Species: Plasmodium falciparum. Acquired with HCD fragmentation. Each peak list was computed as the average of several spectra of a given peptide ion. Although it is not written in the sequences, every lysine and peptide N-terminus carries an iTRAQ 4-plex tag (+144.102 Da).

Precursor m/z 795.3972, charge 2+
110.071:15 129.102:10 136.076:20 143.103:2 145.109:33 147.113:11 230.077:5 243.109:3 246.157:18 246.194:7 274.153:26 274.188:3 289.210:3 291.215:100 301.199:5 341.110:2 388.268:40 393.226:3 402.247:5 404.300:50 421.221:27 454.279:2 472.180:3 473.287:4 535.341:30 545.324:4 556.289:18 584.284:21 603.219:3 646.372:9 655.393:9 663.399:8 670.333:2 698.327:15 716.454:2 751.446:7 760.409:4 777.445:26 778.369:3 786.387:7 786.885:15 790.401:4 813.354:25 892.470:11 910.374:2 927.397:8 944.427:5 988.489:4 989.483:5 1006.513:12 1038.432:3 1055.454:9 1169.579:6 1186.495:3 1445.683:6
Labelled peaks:
- 291.215: y1
- 404.300: y2
- 145.109: whole tag
- 535.341: y3
- 421.221: b2
- 777.445: y5
- 274.153: b1
- 813.354: b5
- 584.284: b3
- 136.076: Imm-Y
- 556.289: a3
- 246.157: a1
- 786.885: precursor-NH3 2+
- 698.327: b4
- 1006.513: y7
- 892.470: y6
- 1055.454: b7
- 646.372: y4-NH3
- 663.399: y4
- 927.397: b6
- 786.387: precursor-H2O 2+
- 1169.579: y8
- 230.077: internal-ND
- 989.483: y7-NH3
- 760.409: y5-NH3
- 393.226: a2
- 274.188: y1-NH3
- 243.109: internal-NQ
- 1186.495: b8
- 472.180: internal-NDNQ
- 1038.432: b7-NH3
- 910.374: b6-NH3
- 670.333: a4
Putative peptide: EFYNDNQMIK
Match confidence: 0.99
Alternatives: none close
Modified residues: only the fixed ones; Calculated monoisotopic mass: 1588.7799 Da; Residues the ladder does not order: none